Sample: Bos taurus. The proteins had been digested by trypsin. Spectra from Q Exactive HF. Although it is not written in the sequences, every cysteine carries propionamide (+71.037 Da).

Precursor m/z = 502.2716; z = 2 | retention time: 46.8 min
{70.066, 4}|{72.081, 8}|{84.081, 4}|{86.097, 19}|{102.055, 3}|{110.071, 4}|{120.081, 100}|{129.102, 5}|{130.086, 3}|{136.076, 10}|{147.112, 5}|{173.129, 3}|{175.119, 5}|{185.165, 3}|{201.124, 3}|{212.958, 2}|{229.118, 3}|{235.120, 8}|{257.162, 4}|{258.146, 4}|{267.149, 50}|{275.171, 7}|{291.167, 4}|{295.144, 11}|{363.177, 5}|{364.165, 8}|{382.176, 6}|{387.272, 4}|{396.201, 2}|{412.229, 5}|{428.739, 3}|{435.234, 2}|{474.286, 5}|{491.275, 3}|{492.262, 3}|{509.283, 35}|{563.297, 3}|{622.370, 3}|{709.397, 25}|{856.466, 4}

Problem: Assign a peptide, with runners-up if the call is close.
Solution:
1. FFSLPHQK (0.99)

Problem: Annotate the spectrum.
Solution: {"70.07": "Imm-P", "84.08": "Imm-K-NH3", "86.10": "Imm-L/I", "110.07": "Imm-H", "120.08": "Imm-F", "129.10": "y1-H2O+", "130.09": "y1-NH3+", "147.11": "y1+", "173.13": "internal SL-CO", "201.12": "internal SL", "235.12": "internal PH", "257.16": "y2-H2O+", "258.15": "y2-NH3+", "267.15": "a2+", "275.17": "y2+", "295.14": "b2+", "363.18": "internal PHQ", "364.17": "b3-H2O+", "382.18": "b3+", "412.23": "y3+", "428.74": "y7++", "435.23": "internal SLPH", "491.28": "y4-H2O+", "509.28": "y4+", "622.37": "y5+", "709.40": "y6+", "856.47": "y7+"}

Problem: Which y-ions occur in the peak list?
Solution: y1, y2, y3, y4, y5, y6 and y7.

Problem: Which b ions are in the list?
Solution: b2 and b3.

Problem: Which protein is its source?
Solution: Kynurenine aminotransferase 1 (KYAT1, A0AAA9TKC4), residues 399 to 406 (not unique: other genes encoding it, 1).